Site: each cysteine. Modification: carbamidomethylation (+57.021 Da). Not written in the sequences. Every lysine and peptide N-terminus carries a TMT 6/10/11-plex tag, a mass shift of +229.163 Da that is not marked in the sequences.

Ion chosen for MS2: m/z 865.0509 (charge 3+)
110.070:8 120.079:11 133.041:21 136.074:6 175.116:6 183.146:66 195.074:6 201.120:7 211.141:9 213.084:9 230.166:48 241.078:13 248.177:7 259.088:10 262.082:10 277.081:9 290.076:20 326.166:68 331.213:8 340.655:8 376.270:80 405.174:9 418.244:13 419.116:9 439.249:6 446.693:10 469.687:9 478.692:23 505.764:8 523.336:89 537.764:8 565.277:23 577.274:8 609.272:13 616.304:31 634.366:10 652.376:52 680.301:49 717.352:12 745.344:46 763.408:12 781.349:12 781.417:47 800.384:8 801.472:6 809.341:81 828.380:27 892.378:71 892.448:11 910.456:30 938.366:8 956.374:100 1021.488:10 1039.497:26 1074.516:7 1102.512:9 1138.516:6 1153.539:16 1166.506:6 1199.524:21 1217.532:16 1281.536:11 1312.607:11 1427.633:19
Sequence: TSM(+15.99)DEM(+15.99)PIDLCEEEEFK
Estimated confidence: high, 99%
Lower-ranked matches: none in contention
Modified residues: oxidation on M3 and oxidation on M6
Calculated mass: 2592.1687 Da
Precursor error: -14.6 ppm
Backbone bonds with an ion: 15 of 16
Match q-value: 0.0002
Residues whose order the peaks leave open: P7-I8
Fragment assignments: 120.079 imm F | 133.041 imm C(cam) | 183.146 PI-CO internal | 211.141 PI internal | 230.166 cleaved tag | 241.078 EE-H2O internal | 259.088 EE internal | 262.082 CE-CO internal | 277.081 EM(+15.99) internal | 290.076 CE internal | 326.166 PID internal | 331.213 b1+ | 376.270 y1+ | 418.244 b2+ | 419.116 CEE internal | 439.249 PIDL internal | 523.336 y2+ | 565.277 b3+ | 616.304 b4-CH4SO+ | 634.366 y3-H2O+ | 652.376 y3+ | 680.301 b4+ | 745.344 b5-CH4SO+ | 763.408 y4-H2O+ | 781.349 a5+ | 781.417 y4+ | 809.341 b5+ | 892.378 b6-CH4SO+ | 892.448 y5-H2O+ | 910.456 y5+ | 938.366 b6-H2O+ | 956.374 b6+ | 1021.488 y6-H2O+ | 1039.497 y6+ | 1102.512 b8-CH4SO+ | 1138.516 a8+ | 1166.506 b8+ | 1199.524 y7+ | 1217.532 b9-CH4SO+ | 1281.536 b9+ | 1312.607 y8+ | 1427.633 y9+

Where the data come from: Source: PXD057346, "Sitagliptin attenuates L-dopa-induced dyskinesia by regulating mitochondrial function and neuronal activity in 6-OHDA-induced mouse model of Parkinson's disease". The specimen is from Mus musculus. Sample conditions: run type: fraction series; material: striatum; mixed conditions: vehicle + L-dopa and sitagliptin + L-dopa; fraction: fraction 11. Cleaved with trypsin. Instrument used: Orbitrap Exploris 240. Fragmentation used: HCD.